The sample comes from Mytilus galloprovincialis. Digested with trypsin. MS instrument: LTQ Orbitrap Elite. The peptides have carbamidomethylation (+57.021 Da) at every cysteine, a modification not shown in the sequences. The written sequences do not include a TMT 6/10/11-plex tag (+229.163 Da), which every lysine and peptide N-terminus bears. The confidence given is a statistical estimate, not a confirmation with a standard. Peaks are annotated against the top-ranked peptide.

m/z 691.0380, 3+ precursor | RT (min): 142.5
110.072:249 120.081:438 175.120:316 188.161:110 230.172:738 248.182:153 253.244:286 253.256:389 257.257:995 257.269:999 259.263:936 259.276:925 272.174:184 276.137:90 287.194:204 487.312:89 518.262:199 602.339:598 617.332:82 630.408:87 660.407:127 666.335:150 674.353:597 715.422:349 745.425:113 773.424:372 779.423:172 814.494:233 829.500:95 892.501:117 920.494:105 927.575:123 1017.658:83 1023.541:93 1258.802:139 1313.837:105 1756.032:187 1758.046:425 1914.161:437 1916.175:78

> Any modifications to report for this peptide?
No reportable modification.

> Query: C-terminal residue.
Residue: arginine (R).

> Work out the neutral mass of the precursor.
The neutral mass is 2070.092 Da, from (m/z − 1.00728) × 3.

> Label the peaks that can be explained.
m/z 110.07: H immonium
m/z 120.08: F immonium
m/z 175.12: y1
m/z 230.17: tag ion
m/z 272.17: y2
m/z 287.19: b1
m/z 518.26: b3
m/z 617.33: b4
m/z 666.34: y6
m/z 674.35: b5
m/z 745.43: a6
m/z 773.42: b6
m/z 779.42: y7
m/z 892.50: y8
m/z 920.49: b7
m/z 1023.54: y9

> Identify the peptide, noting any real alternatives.
GACVGVFQMIIAGHEPR
Conf.: 99%
Not ruled out: n/a

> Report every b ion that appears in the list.
b1, b3, b4, b5, b6 and b7.

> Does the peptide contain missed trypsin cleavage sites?
Missed cleavages: none.